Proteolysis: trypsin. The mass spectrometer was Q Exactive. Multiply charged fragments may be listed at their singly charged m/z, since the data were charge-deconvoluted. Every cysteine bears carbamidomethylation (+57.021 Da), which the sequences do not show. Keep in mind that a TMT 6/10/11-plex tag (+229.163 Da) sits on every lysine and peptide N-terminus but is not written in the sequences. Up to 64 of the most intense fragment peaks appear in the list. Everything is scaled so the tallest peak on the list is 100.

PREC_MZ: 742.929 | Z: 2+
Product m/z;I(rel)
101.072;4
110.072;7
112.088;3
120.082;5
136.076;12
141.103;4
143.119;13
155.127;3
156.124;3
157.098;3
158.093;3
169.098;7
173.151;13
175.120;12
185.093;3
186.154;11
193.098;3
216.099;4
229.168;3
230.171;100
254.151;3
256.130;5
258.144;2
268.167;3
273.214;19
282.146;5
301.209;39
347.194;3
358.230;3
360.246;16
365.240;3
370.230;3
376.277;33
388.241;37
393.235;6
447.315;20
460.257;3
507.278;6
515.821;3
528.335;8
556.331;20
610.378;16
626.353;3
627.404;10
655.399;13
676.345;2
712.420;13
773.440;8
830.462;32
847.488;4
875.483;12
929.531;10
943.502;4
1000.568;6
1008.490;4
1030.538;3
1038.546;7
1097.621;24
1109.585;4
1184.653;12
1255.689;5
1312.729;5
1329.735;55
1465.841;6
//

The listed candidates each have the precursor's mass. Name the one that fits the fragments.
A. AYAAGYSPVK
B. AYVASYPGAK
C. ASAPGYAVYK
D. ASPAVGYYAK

Choice D, ASPAVGYYAK.

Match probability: 0.99
Fragment ions:
376.277: y1
447.315: y2
610.378: y3
773.440: y4
830.462: y5
929.531: y6
1000.568: y7
1097.621: y8
1184.653: y9
301.209: b1
388.241: b2
556.331: b4
655.399: b5
712.420: b6
875.483: b7
1038.546: b8
1109.585: b9
370.230: b2-18
273.214: a1
360.246: a2
528.335: a4
627.404: a5
847.488: a7
141.103: internal-PA-28
157.098: internal-VG
169.098: internal-PA
185.093: internal-SP
256.130: internal-SPA
268.167: internal-PAV
136.076: immonium Y
230.171: intact tag